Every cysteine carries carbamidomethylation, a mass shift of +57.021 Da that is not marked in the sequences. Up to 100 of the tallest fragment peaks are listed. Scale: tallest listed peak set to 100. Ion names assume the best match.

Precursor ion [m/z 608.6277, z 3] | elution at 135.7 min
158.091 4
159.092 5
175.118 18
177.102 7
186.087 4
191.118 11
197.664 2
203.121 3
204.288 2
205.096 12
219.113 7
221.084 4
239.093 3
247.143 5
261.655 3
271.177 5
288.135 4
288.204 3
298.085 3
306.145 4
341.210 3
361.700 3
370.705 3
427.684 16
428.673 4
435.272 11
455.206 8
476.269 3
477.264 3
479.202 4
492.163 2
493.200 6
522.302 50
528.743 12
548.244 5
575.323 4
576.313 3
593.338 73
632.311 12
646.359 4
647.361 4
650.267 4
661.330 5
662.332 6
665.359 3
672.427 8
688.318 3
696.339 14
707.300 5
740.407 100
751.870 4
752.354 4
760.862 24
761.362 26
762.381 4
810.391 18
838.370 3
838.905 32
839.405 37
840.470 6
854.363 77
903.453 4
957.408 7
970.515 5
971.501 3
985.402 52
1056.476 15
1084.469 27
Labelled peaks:
175.118: y1
288.204: y2
435.272: y3
522.302: y4
261.655: y4(2+)
593.338: y5
740.407: y6
370.705: y6(2+)
970.515: y8
632.311: y11(2+)
696.339: y12(2+)
760.862: y13(2+)
810.391: y14(2+)
838.905: y15(2+)
205.096: b2
854.363: b8
985.402: b9
1084.469: b10
158.091: y1-17
271.177: y2-17
575.323: y5-18
576.313: y5-17
361.700: y6-18(2+)
752.354: y13-17(2+)
177.102: a2
957.408: a9
1056.476: a10
186.087: internal QG
191.118: internal FA-28
219.113: internal FA
247.143: internal VF
288.135: internal FAS-18
306.145: internal FAS
761.362: y13(2+) M+1
839.405: y15(2+) M+1
Putative peptide: FGVEQGVDMVFASFIR and a sodium ion in place of a proton (+21.982 Da), position not fixed by the fragments
Confidence: high

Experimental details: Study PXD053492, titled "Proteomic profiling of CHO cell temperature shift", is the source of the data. Source species: Cricetulus griseus. The enzyme used for digestion was trypsin. Instrument: Orbitrap Eclipse (fragmentation by HCD).